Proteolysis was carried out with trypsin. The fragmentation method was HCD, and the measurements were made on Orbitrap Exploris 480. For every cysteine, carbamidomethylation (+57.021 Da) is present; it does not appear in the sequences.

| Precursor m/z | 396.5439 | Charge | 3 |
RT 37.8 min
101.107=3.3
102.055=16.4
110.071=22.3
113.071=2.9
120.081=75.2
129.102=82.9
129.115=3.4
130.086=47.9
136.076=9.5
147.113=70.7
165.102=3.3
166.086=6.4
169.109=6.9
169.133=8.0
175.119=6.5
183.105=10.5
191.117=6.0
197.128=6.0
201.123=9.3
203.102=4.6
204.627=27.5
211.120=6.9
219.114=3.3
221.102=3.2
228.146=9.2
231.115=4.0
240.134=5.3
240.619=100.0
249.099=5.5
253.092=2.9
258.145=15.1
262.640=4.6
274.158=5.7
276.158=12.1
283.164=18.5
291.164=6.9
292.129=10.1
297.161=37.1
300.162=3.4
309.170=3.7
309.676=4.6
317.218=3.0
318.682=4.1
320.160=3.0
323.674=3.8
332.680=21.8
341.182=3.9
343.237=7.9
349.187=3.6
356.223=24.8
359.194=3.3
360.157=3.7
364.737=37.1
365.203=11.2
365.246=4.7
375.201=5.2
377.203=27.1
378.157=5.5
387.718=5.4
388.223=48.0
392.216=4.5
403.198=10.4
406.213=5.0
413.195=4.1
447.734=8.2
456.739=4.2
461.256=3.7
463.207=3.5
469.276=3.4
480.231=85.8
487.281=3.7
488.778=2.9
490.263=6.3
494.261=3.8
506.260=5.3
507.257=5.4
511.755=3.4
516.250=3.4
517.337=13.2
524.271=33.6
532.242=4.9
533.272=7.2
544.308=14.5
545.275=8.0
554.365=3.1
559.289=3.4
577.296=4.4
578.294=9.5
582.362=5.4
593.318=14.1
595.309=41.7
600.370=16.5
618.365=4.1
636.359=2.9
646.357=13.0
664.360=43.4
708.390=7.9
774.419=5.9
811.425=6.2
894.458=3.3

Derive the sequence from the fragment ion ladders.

The precursor ion (m/z 396.5439, charge 3+) has a neutral mass of 1186.610 Da.

Here is the y series, read from the C-terminus and starting from water plus a proton (19.018):
y1 147.113: +128.095 = K
y2 276.158: +129.045 = E
y3 377.203: +101.045 = T
y4 524.271: +147.068 = F
y5 595.309: +71.038 = A
y6 708.390: +113.081 = L/I
Intact peptide (MH+) less the final y ion: 479.23 = a stretch of undetermined residues

b ions read from the N-terminal end; the starting point is a proton (1.007):
b2 228.146: +227.139 = possibly A + R, or L/I + N, or Q + V (order not shown)
b3 365.203: +137.057 = H
b4 480.231: +115.028 = D
b5 593.318: +113.087 = L/I
b6 664.360: +71.042 = A
b7 811.425: +147.065 = F
What is left from the last b ion to MH+ less water: 358.18 = a stretch of undetermined residues

Together the steps give [227.139]HDLAFTEK, with each open stretch written as its mass. L is written for L/I.

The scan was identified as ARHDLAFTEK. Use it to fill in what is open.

Gap 227.139 -> AR (227.138)
The whole peptide comes to 1186.609 Da, against 1186.610 measured.

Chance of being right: 0.99
Labelled peaks: {"240.62": "b4^2+", "480.23": "b4", "129.10": "y1-H2O", "120.08": "imm(F)", "147.11": "y1", "130.09": "y1-NH3", "664.36": "b6", "595.31": "y5", "297.16": "b5^2+", "524.27": "y4", "377.20": "y3", "110.07": "imm(H)", "332.68": "b6^2+", "102.06": "imm(E)", "258.15": "y2-H2O", "593.32": "b5", "276.16": "y2", "365.20": "b3", "183.11": "b3^2+", "228.15": "b2", "447.73": "b8-H2O^2+", "708.39": "y6", "211.12": "b2-NH3", "811.43": "b7", "191.12": "internal AF-CO", "506.26": "y4-H2O", "406.21": "b7^2+", "262.64": "y4^2+", "577.30": "y5-H2O", "456.74": "b8^2+", "323.67": "b6-H2O^2+", "463.21": "b4-NH3", "129.12": "imm(R)", "359.19": "y3-H2O", "101.11": "imm(K)", "894.46": "b8-H2O", "219.11": "internal AF", "320.16": "internal AFT", "636.36": "a6", "253.09": "internal HD"}
Further peaks fit a co-eluting peptide: KM[+15.9949]SLGIK (2+, m/z 396.74): y3 317.22, y5 517.34, b5 533.27, b6 646.36